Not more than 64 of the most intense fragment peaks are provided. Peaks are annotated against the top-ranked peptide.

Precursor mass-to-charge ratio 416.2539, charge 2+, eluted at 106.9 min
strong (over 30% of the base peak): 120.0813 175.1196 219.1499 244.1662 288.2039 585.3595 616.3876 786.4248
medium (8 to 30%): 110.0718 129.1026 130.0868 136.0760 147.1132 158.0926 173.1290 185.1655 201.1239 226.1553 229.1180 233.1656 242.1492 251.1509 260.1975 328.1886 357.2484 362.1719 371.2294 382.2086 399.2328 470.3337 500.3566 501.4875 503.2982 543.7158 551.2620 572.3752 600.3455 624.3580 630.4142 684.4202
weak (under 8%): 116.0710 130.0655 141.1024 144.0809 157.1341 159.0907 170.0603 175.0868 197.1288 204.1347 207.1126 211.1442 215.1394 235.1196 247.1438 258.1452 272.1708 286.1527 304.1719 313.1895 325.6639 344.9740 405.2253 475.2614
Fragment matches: 147.1132 = y1 +K, 244.1662 = y2 +P, 357.2484 = y3 +L, 470.3337 = y4 +I, 585.3595 = y5 +D, 684.4202 = y6 +V, 247.1438 = b2 +FV, 362.1719 = b3 +D, 475.2614 = b4 +I, 129.1026 = y1-H2O, 130.0868 = y1-NH3, 226.1553 = y2-H2O, 219.1499 = a2, 328.1886 = int VDI, 120.0813 = imm F
Proposed peptide: FVDILPK, 0.99
PTMs: none
Molecular formula: C41H66N8O10
Calculated mass: 830.4902 Da
Mass error: +3.7 ppm
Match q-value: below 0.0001
Taxon: Toxoplasma gondii

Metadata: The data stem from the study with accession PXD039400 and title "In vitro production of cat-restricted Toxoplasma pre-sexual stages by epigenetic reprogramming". The study's record names Homo sapiens and Toxoplasma gondii RH. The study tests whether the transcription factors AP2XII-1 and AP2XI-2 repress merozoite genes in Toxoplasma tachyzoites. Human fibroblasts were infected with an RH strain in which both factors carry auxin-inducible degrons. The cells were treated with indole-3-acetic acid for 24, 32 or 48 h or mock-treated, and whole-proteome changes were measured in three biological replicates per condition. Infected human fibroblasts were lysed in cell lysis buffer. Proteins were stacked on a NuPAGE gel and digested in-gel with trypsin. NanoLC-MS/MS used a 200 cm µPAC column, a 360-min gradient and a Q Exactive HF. The sample: strain: RH AP2XII-1 mAID / AP2XI-2 mAID; material: infected human foreskin fibroblast cells; genotype: AP2XII-1 and AP2XI-2 conditional double knockdown (auxin-inducible degron); treatment: indole-3-acetic acid (AP2 depletion); time: 48 h; medium: DMEM with 10% fetal bovine serum. The digest was prepared with trypsin. The data come from Q Exactive HF.